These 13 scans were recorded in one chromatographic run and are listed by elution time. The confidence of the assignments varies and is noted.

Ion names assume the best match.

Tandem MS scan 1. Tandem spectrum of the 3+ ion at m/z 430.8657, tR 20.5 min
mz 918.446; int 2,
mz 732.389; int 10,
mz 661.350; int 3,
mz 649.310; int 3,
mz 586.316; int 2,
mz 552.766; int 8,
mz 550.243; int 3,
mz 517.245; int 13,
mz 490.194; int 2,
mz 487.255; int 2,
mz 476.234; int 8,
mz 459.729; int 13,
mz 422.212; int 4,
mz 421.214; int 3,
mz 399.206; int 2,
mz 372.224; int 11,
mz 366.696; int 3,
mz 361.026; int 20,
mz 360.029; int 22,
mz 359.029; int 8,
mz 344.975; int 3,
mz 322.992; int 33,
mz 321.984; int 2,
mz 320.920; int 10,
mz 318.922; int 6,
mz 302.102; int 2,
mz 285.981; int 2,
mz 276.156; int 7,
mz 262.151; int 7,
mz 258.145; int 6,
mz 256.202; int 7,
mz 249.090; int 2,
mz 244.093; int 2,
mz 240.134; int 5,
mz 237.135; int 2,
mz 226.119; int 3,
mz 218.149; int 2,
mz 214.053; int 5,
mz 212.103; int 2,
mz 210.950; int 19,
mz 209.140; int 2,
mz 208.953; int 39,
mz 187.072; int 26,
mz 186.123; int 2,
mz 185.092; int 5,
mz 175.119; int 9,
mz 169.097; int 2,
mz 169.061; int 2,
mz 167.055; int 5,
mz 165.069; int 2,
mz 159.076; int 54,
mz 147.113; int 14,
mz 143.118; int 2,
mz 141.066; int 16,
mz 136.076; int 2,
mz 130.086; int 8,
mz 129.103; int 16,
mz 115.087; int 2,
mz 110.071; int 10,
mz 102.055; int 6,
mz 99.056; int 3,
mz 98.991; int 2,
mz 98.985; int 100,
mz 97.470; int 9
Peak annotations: [(147.113, "y1 +K"), (276.156, "y2 +E"), (476.234, "y4 +AE"), (661.350, "y5 +K[+57.0215]"), (732.389, "y6 +A"), (366.696, "y6^2"), (918.446, "y8 +GE"), (459.729, "y8^2"), (517.245, "y9^2 +D"), (552.766, "y10^2 +A"), (187.072, "b2 +DA"), (129.103, "y1-H2O"), (130.086, "y1-NH3"), (258.145, "y2-H2O"), (422.212, "y7-H2O^2"), (169.061, "b2-H2O"), (159.076, "a2"), (244.093, "internal-ADG"), (102.055, "imm E")]
Peptide: DAADGEAK[+57.0215]AEEK (confidence 75%) / another sequence or form (confidence 25%)

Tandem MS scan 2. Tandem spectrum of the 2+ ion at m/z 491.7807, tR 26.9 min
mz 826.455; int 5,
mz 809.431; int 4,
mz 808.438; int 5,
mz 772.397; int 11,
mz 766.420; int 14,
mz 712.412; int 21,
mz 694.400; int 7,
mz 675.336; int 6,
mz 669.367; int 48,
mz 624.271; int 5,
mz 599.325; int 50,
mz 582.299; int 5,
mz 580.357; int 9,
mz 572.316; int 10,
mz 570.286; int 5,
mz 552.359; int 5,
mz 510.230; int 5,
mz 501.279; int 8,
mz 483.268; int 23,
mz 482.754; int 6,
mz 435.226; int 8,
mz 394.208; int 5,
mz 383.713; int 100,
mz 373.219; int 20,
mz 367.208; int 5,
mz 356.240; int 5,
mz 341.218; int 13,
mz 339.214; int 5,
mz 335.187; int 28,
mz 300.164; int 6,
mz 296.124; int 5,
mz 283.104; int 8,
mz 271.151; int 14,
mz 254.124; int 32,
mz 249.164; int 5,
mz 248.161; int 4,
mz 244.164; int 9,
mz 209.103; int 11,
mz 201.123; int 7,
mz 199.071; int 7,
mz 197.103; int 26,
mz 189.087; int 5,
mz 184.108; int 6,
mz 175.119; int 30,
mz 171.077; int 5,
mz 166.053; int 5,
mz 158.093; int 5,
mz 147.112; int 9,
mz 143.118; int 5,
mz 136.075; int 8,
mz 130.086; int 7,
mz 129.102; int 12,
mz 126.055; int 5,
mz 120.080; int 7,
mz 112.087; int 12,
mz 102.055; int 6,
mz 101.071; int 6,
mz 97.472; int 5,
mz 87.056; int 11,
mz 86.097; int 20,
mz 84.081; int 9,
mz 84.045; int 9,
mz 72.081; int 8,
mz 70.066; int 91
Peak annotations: [(175.119, "y1 +R"), (599.325, "y5"), (300.164, "y5^2"), (712.412, "y6 +I"), (271.151, "b2 +[+57.0215]-GR"), (580.357, "b5 +IPV"), (694.400, "b6 +N"), (808.438, "b7 +N"), (158.093, "y1-NH3"), (582.299, "y5-NH3"), (254.124, "b2-NH3"), (367.208, "b3-NH3"), (87.056, "a1"), (356.240, "a3"), (552.359, "a5"), (483.268, "p-NH3^2"), (70.066, "imm P"), (72.081, "imm V"), (86.097, "imm L/I"), (112.087, "imm R-NH3")]
Peptide: [+57.0215]-GRIPVNNR (confidence 60%) / another sequence or form (confidence 40%)

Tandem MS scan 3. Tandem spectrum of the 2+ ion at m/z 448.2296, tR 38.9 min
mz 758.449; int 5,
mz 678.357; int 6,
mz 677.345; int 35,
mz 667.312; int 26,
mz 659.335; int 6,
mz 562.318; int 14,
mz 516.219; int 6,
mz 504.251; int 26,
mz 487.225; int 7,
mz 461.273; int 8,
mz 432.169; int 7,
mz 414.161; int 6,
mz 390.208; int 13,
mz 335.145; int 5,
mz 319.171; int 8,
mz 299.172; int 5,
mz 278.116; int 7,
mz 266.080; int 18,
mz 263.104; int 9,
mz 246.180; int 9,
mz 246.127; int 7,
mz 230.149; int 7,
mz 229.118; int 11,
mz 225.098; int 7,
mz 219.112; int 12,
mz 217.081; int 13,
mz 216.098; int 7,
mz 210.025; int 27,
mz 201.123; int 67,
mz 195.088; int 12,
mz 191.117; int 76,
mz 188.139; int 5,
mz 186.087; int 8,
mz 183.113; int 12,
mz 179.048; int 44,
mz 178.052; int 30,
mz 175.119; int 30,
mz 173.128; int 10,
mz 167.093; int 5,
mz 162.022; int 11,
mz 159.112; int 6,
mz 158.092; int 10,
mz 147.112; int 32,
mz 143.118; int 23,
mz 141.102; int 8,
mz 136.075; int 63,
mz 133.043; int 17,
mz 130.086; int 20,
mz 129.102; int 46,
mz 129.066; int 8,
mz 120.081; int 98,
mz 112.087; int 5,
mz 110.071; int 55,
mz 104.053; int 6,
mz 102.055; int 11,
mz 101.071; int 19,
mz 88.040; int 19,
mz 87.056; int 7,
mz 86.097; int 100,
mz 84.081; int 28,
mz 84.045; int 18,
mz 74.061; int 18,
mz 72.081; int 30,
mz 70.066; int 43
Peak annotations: [(147.112, "y1 +K"), (246.180, "y2 +V"), (461.273, "y4 +SQ"), (562.318, "y5 +T"), (677.345, "y6 +D"), (219.112, "b2 +AF"), (129.102, "y1-H2O"), (130.086, "y1-NH3"), (659.335, "y6-H2O"), (191.117, "a2"), (432.169, "internal-DTSQ"), (72.081, "imm V"), (74.061, "imm T"), (84.045, "imm Q-NH3"), (84.081, "imm K-NH3"), (88.040, "imm D"), (101.071, "imm Q"), (120.081, "imm F")]
Peptide: AFDTSQVK (confidence 85%) / another sequence or form (confidence 15%)

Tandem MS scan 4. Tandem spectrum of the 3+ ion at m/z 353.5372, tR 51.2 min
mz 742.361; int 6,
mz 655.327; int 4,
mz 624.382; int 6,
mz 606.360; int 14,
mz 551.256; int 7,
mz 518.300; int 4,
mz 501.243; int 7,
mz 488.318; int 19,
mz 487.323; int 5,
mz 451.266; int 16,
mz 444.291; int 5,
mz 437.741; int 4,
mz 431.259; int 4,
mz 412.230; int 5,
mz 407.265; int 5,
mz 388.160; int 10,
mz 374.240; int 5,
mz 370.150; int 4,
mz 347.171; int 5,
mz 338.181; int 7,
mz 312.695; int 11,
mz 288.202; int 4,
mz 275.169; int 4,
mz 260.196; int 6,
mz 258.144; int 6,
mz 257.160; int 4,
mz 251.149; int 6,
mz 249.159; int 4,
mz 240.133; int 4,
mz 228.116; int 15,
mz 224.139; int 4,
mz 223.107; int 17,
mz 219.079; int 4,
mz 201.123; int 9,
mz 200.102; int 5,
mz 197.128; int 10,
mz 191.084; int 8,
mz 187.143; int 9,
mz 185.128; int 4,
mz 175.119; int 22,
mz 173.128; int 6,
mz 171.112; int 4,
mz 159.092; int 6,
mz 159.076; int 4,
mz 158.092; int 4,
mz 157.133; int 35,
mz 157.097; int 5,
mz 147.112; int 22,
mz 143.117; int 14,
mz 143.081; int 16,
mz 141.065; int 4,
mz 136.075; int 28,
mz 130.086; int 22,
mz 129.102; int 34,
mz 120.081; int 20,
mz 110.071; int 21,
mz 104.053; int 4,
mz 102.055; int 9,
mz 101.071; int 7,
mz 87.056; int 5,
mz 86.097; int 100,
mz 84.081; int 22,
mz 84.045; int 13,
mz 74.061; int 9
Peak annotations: [(147.112, "y1 +K"), (74.061, "y1^2"), (275.169, "y2 +Q"), (374.240, "y3 +V"), (487.323, "y4 +L"), (624.382, "y5 +H"), (312.695, "y5^2"), (437.741, "y7^2 +SY"), (185.128, "b2 +AI"), (129.102, "y1-H2O"), (130.086, "y1-NH3"), (257.160, "y2-H2O"), (258.144, "y2-NH3"), (157.133, "a2"), (370.150, "internal-SYH-H2O"), (388.160, "internal-SYH"), (501.243, "internal-ISYH"), (84.045, "imm Q-NH3"), (84.081, "imm K-NH3"), (86.097, "imm L/I"), (101.071, "imm Q"), (110.071, "imm H"), (136.075, "imm Y")]
Peptide: AISYHLVQK (confidence 99%)

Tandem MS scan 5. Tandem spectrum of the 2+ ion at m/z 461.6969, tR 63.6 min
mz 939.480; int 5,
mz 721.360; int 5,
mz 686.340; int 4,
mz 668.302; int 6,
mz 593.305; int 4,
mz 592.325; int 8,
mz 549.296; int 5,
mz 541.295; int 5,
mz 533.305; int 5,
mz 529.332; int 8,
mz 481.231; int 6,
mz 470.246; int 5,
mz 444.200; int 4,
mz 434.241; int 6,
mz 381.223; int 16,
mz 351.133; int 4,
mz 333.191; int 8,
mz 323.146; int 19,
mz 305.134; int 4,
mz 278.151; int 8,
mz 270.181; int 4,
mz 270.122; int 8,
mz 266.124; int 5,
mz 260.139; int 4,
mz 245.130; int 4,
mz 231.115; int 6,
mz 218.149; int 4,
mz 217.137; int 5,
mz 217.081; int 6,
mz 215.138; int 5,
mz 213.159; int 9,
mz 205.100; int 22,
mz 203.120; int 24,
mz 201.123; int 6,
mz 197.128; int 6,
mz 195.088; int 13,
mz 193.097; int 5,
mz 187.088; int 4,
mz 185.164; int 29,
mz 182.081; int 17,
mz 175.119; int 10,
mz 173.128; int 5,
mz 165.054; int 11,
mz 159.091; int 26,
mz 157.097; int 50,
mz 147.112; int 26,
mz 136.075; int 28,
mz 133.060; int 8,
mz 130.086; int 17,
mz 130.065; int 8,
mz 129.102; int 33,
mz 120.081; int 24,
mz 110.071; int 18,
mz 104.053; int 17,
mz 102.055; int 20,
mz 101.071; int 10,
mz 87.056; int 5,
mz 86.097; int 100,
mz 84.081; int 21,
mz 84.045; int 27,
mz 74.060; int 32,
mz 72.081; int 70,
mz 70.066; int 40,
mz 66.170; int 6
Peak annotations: none made
Peptide: no peptide assigned

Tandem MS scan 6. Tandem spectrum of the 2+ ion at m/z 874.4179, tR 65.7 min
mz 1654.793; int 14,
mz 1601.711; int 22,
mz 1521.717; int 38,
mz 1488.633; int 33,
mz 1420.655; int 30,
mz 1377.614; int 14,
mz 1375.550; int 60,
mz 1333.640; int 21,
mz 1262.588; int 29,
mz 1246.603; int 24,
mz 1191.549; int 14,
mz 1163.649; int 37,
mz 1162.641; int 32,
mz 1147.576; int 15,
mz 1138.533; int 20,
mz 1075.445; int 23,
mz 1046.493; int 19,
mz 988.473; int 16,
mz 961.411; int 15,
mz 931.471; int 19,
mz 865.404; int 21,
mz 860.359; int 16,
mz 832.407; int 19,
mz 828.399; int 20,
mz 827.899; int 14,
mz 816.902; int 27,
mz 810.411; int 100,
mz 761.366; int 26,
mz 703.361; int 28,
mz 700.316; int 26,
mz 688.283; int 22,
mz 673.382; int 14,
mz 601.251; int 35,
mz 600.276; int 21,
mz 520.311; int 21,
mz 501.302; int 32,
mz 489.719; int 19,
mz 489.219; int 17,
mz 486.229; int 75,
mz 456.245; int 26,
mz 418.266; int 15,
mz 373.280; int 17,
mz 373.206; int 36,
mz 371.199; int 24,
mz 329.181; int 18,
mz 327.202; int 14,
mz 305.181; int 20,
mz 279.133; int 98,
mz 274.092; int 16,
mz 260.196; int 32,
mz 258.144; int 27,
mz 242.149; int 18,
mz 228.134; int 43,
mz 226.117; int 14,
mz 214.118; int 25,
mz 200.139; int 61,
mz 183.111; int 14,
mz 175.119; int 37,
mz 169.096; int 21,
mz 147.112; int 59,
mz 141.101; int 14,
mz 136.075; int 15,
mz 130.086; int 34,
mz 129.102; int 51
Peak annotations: [(147.112, "y1 +K"), (260.196, "y2 +I"), (373.280, "y3 +L"), (673.382, "y6 +GQD"), (1147.576, "y10"), (1262.588, "y11 +D"), (1377.614, "y12 +N[+0.9840]"), (816.902, "y14^2 +RV"), (371.199, "b3 +DRV"), (486.229, "b4 +N[+0.9840]"), (601.251, "b5 +D"), (700.316, "b6 +V"), (860.359, "b7 +C[+57.0215]"), (961.411, "b8 +T"), (1075.445, "b9 +N"), (1375.550, "b12 +GQD"), (688.283, "b12^2"), (1488.633, "b13 +L"), (1601.711, "b14 +I"), (129.102, "y1-H2O"), (130.086, "y1-NH3"), (865.404, "p-H2O^2")]
Peptide: DRVN[+0.9840]DVC[+57.0215]TNGQDLIK (confidence 99%)

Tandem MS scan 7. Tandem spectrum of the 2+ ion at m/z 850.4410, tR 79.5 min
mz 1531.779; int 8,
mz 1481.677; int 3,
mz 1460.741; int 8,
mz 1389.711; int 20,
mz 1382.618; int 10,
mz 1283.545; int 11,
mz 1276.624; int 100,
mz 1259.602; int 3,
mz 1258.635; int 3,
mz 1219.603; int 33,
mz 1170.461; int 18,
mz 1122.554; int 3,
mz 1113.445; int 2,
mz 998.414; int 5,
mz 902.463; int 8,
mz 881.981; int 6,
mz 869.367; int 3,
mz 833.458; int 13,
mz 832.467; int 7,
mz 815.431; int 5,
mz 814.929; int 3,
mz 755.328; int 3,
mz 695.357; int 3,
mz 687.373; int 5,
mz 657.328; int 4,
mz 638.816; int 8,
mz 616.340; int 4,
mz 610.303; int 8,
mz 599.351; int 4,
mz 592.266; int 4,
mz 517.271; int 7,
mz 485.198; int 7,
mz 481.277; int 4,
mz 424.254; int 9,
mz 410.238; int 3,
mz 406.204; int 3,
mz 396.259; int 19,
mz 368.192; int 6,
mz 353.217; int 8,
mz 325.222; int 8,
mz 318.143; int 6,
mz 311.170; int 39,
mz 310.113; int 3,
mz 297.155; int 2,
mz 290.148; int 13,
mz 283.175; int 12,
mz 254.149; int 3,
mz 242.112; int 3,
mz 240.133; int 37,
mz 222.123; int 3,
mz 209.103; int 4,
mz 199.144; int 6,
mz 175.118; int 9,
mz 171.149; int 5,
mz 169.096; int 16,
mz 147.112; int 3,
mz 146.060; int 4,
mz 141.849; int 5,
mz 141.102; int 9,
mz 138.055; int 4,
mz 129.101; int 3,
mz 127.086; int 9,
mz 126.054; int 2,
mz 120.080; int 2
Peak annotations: none made
Peptide: no peptide assigned

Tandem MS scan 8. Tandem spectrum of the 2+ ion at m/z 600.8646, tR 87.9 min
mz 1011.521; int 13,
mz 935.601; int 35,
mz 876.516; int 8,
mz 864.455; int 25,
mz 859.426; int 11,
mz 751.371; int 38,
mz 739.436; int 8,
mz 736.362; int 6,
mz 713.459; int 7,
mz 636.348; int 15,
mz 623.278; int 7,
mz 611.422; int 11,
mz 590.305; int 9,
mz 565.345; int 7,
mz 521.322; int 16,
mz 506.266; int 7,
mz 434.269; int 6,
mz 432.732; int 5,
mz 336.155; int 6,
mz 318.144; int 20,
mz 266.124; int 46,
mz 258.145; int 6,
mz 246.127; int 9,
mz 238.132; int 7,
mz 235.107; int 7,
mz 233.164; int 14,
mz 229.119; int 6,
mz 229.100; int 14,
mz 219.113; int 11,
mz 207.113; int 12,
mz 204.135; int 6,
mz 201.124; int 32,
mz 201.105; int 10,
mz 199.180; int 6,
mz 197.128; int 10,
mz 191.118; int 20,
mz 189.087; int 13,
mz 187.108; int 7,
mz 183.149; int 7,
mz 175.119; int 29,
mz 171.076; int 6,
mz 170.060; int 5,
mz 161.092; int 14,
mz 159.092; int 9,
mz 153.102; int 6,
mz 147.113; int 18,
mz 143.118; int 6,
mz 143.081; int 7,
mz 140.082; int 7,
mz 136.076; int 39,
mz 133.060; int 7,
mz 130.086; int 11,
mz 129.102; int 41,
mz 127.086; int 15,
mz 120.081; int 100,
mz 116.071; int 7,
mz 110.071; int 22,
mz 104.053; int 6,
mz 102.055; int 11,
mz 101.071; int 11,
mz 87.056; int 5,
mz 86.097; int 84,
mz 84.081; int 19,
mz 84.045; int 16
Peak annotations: none made
Peptide: no confident match

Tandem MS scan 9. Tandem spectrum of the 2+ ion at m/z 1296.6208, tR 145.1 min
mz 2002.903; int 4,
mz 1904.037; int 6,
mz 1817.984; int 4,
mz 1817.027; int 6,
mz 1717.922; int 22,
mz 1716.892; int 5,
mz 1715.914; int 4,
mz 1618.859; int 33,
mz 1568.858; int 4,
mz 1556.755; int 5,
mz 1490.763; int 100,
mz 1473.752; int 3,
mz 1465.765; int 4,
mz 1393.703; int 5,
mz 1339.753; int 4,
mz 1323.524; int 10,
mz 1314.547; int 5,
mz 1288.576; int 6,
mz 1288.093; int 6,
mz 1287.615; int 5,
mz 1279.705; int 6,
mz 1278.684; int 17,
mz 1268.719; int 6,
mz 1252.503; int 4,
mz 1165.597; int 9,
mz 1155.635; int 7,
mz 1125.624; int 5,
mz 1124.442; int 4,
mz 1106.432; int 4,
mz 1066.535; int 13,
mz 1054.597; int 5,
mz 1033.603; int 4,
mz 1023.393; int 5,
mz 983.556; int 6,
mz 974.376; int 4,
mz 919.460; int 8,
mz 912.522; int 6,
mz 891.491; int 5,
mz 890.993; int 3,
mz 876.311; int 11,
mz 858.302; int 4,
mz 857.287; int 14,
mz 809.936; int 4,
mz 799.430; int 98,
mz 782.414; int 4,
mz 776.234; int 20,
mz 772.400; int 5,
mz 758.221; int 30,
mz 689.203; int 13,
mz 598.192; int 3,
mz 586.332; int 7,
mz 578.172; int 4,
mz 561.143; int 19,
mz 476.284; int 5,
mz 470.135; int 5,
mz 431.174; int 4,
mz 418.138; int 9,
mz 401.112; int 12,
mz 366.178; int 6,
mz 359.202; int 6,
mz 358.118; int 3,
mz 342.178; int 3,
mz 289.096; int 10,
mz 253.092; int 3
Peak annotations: [(359.202, "y3 +PSR"), (586.332, "y5 +NL"), (772.400, "y7 +GE"), (919.460, "y8 +F"), (1066.535, "y9 +F"), (1165.597, "y10 +V"), (1278.684, "y11 +I"), (1393.703, "y12 +D"), (1490.763, "y13 +P"), (1618.859, "y14 +K"), (809.936, "y14^2"), (1717.922, "y15 +V"), (1817.027, "y16 +V"), (1904.037, "y17 +S"), (401.112, "b3 +C[+39.9949]EQ"), (561.143, "b4 +C[+57.0215]"), (689.203, "b5 +Q"), (776.234, "b6 +S"), (974.376, "b8 +VV"), (1314.547, "b11 +KPD"), (342.178, "y3-NH3"), (1473.752, "y13-NH3"), (758.221, "b6-H2O"), (857.287, "b7-H2O"), (1287.615, "p-H2O^2"), (1288.093, "p-NH3^2"), (289.096, "internal-QC[+57.0215]"), (418.138, "internal-EQC[+57.0215]")]
Peptide: C[+39.9949]EQC[+57.0215]QSVVKPDIVFFGENLPSR (confidence 70%) / another sequence or form (confidence 30%)

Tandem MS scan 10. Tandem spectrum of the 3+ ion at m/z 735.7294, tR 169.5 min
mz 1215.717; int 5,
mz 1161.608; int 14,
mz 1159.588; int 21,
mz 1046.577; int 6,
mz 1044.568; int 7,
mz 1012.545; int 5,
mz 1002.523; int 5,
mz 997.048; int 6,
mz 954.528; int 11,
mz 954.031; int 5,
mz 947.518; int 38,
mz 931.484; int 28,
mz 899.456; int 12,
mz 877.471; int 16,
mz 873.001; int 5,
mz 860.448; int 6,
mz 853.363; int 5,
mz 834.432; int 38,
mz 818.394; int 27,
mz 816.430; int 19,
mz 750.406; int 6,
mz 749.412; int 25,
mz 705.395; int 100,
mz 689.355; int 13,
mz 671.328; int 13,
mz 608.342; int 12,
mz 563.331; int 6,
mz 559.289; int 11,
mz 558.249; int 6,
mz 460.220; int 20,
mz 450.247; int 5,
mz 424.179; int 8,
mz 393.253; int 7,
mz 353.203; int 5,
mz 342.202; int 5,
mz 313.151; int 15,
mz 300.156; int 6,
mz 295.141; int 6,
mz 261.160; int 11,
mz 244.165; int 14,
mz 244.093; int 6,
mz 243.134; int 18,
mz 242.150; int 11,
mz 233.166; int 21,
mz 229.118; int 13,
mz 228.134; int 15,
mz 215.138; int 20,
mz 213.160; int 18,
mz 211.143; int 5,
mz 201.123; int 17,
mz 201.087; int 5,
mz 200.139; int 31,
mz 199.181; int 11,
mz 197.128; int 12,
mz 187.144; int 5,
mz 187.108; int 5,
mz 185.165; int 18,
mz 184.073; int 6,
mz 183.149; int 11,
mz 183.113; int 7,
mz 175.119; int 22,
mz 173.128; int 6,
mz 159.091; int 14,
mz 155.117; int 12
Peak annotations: [(393.253, "y3 +FVK"), (197.128, "y3^2"), (608.342, "y5 +SQ"), (705.395, "y6 +P"), (353.203, "y6^2"), (834.432, "y7 +E"), (947.518, "y8 +I"), (1046.577, "y9 +V"), (1161.608, "y10 +D"), (261.160, "b2 +FL"), (689.355, "b6"), (818.394, "b7 +E"), (931.484, "b8 +I"), (1044.568, "b9 +L"), (1159.588, "b10 +D"), (816.430, "y7-H2O"), (750.406, "y13-NH3^2"), (671.328, "b6-H2O"), (233.166, "a2"), (185.165, "internal-VI-CO"), (201.123, "internal-LD-CO"), (213.160, "internal-VI"), (215.138, "internal-EL-CO"), (229.118, "internal-LD"), (243.134, "internal-EL"), (295.141, "internal-PSQ-H2O"), (300.156, "internal-LGE"), (313.151, "internal-PSQ"), (342.202, "internal-ILD"), (460.220, "internal-PSQF"), (559.289, "internal-PSQFV")]
Peptide: FLGELEEILDVIEPSQFVK (confidence 99%)

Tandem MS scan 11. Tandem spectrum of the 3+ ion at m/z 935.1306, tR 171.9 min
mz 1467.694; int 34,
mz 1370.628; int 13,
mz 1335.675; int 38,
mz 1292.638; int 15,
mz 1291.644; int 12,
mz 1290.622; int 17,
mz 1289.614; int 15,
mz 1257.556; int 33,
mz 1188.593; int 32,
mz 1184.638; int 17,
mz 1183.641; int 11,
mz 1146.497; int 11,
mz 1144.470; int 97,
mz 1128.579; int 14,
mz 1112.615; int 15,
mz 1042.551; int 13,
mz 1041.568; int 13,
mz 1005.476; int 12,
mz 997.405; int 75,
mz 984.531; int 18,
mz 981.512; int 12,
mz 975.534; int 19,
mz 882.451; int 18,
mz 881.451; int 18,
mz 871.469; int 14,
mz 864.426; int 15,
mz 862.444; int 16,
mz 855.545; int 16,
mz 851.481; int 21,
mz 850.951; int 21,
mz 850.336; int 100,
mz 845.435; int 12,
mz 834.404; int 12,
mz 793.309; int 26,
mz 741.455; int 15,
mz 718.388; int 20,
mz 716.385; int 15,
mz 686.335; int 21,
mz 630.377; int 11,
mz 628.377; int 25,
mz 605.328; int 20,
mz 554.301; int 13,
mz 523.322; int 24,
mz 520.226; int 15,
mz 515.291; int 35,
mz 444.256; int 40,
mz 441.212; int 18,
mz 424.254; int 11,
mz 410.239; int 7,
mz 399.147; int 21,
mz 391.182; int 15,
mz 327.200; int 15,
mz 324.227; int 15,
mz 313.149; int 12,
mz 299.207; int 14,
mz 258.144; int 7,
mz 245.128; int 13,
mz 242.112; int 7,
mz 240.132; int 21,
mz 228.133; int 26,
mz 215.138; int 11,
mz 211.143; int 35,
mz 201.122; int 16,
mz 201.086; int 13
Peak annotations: [(391.182, "y3 +DEK"), (520.226, "y4 +E"), (793.309, "y7 +GSE"), (850.336, "y8 +G"), (997.405, "y9 +F"), (1144.470, "y10 +F"), (1257.556, "y11 +I"), (1370.628, "y12 +L"), (1467.694, "y13 +P"), (228.133, "b3 +AVG"), (327.200, "b4 +V"), (871.469, "b9"), (1041.568, "b11 +LG"), (1188.593, "b12 +M[+15.9949]"), (1335.675, "b13 +F"), (258.144, "y2-H2O"), (410.239, "b5-H2O"), (523.322, "b6-H2O"), (299.207, "a4"), (201.122, "internal-VT"), (211.143, "internal-PL"), (215.138, "internal-TI"), (245.128, "internal-FP"), (324.227, "internal-PLI")]
Peptide: AVGVTIGC[+57.0215]ILGM[+15.9949]FPLIFFGGSEEDEK via the M+1 peak (confidence 99%)

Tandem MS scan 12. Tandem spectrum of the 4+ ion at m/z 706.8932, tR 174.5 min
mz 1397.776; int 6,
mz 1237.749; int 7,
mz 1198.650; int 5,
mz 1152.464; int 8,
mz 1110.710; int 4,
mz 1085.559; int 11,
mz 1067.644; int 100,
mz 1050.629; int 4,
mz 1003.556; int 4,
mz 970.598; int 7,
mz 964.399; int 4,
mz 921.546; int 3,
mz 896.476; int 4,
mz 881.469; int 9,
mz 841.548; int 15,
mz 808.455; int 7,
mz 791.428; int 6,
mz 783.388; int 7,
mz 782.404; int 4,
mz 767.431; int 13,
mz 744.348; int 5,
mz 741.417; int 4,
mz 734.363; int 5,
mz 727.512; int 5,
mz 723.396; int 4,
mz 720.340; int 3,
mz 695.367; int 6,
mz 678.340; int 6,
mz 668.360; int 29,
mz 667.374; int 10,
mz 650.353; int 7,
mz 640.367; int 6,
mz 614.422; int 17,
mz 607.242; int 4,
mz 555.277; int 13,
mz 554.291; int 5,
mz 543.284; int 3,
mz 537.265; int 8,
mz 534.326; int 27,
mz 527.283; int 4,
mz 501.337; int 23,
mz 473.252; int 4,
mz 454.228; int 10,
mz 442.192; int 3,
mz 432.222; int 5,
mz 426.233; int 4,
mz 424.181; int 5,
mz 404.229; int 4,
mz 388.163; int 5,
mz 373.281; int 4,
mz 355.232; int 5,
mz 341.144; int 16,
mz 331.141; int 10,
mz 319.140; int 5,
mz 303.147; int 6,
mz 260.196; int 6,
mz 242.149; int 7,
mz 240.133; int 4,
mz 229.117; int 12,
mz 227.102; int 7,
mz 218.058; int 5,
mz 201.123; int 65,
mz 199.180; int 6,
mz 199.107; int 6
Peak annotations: [(260.196, "y2 +LK"), (373.281, "y3 +L"), (501.337, "y5 +GA"), (614.422, "y6 +I"), (727.512, "y7 +L"), (841.548, "y8 +N"), (970.598, "y9 +E"), (1067.644, "y10 +P"), (534.326, "y10^2"), (1237.749, "y12 +GI"), (1397.776, "y13 +C[+57.0215]"), (229.117, "b2 +DI"), (783.388, "b8"), (896.476, "b9 +L"), (1050.629, "y10-NH3"), (201.123, "a2"), (199.107, "internal-PE-CO"), (218.058, "internal-C[+57.0215]G"), (227.102, "internal-PE"), (242.149, "internal-IGA"), (319.140, "internal-GGFG"), (331.141, "internal-GLC[+57.0215]"), (341.144, "internal-PEN"), (355.232, "internal-LIGA"), (388.163, "internal-GLC[+57.0215]G"), (442.192, "internal-PN[+0.9840]GAT"), (454.228, "internal-IPEN"), (555.277, "internal-PN[+0.9840]GATL")]
Peptide: DIPN[+0.9840]GATLLVGGFGLC[+57.0215]GIPENLIGALLK via the M+1 peak (confidence 80%) / DIPNGATLLVGGFGLC[+57.0215]GIPENLIGALLK via the M+2 peak (confidence 10%)
A deamidated peptide is hard to tell from a heavier isotope of the unmodified one.

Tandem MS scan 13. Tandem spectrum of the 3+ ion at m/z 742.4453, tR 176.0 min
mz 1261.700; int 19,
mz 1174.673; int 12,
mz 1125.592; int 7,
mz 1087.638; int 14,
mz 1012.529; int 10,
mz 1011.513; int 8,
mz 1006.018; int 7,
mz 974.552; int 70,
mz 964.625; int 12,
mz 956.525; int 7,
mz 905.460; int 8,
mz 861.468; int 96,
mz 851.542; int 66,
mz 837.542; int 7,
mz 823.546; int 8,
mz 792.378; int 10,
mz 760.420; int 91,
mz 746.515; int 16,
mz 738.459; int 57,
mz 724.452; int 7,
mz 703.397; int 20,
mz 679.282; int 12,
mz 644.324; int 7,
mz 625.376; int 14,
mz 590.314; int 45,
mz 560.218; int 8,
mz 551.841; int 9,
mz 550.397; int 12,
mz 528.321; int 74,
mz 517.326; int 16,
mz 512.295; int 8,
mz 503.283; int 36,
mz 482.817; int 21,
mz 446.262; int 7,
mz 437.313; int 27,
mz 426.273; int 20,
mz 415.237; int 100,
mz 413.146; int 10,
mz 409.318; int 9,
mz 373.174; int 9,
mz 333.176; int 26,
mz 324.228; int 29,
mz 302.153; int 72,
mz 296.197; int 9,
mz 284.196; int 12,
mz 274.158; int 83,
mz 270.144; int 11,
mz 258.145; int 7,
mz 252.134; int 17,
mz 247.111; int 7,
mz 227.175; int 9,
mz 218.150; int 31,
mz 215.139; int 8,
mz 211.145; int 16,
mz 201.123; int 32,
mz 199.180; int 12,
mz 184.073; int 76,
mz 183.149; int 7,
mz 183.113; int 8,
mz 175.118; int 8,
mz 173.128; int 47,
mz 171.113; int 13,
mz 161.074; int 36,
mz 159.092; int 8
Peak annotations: [(218.150, "y2 +AK"), (333.176, "y3 +D"), (446.262, "y4 +L"), (503.283, "y5 +G"), (590.314, "y6 +S"), (703.397, "y7 +L"), (760.420, "y8 +G"), (861.468, "y9 +T"), (974.552, "y10 +I"), (1087.638, "y11 +L"), (1174.673, "y12 +S"), (1261.700, "y13 +S"), (302.153, "b2 +[+57.0215]-ML"), (415.237, "b3 +I"), (528.321, "b4 +L"), (625.376, "b5 +P"), (738.459, "b6 +L"), (851.542, "b7 +I"), (964.625, "b8 +I"), (201.123, "y2-NH3"), (161.074, "a1"), (274.158, "a2"), (823.546, "a7"), (171.113, "internal-GL"), (183.149, "internal-LP-CO"), (199.180, "internal-LI-CO"), (211.145, "internal-LP"), (215.139, "internal-IT"), (227.175, "internal-LI"), (258.145, "internal-GLS"), (324.228, "internal-ILP"), (373.174, "internal-SGLD"), (437.313, "internal-LILP")]
Peptide: [+57.0215]-MLILPLIISSLITGLSGLDAK (confidence 70%) / another sequence or form (confidence 30%)

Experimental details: The origin of the sample is Mus musculus. Sample conditions: genotype: wild type. Cleaved with trypsin. Measured on Q Exactive Plus (HCD).